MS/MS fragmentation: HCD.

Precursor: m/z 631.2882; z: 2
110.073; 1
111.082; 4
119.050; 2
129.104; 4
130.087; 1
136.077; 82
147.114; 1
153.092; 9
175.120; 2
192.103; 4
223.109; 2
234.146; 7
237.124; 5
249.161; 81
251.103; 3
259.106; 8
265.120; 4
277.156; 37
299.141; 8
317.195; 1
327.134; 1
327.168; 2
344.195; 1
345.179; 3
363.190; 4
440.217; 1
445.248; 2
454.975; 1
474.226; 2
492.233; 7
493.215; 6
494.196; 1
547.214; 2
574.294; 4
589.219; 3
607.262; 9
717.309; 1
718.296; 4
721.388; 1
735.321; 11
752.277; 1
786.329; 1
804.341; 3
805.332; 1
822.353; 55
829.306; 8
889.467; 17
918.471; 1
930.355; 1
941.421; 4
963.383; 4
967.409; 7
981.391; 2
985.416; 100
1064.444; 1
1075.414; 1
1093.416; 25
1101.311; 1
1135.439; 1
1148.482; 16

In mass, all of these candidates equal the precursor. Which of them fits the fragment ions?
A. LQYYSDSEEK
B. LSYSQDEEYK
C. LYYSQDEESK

Answer: C (LYYSQDEESK).

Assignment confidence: 0.99
Identified fragments: {"y1-H2O": 129.104, "y1-NH3": 130.087, "imm Y": 136.077, "y1": 147.114, "int. YS-CO": 223.109, "y2": 234.146, "a2": 249.161, "int. YS": 251.103, "b2": 277.156, "int. YY-CO": 299.141, "int. YY": 327.134, "y3-H2O": 345.179, "y3": 363.190, "b3": 440.217, "y4-H2O": 474.226, "y4": 492.233, "y8++": 493.215, "y5": 607.262, "y6-H2O": 717.309, "y6-NH3": 718.296, "y6": 735.321, "y7-H2O": 804.341, "y7-NH3": 805.332, "y7": 822.353, "y8-H2O": 967.409, "y8": 985.416, "y9": 1148.482}